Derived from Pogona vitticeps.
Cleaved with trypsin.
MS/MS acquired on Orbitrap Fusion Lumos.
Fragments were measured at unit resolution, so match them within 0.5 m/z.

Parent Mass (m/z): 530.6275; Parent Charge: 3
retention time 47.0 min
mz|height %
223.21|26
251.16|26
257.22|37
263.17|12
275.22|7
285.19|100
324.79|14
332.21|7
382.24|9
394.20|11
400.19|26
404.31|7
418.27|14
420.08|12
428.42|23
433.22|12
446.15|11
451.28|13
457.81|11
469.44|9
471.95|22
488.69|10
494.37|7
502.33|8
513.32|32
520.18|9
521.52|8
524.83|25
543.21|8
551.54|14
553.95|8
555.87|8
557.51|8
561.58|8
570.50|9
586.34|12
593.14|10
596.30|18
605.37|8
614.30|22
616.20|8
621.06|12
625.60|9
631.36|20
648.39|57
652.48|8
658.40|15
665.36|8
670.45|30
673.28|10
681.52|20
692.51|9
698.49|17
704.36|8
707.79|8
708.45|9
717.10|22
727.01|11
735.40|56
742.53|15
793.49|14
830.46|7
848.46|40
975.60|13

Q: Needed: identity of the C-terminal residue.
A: K, lysine.

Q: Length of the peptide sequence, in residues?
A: Peptide length = 13 residues.

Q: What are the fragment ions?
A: y2 at 275.22, y3 at 404.31, y5 at 648.39, y5^2 at 324.79, y6 at 735.40, y7 at 848.46, y9^2 at 570.50, y10^2 at 621.06, y11^2 at 670.45, y12^2 at 727.01, b2 at 251.16, b4 at 451.28, b5 at 614.30, b6 at 742.53, b7^2 at 428.42, b8^2 at 471.95, b11^2 at 658.40, y2-H2O at 257.22, y5-NH3 at 631.36, y7-H2O at 830.46, b3-H2O at 332.21, b5-H2O at 596.30, a2 at 223.21, a5 at 586.34, precursor-H2O^3 at 524.83

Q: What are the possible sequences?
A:
- HIVTYKLSPFEQK (confidence 0.99)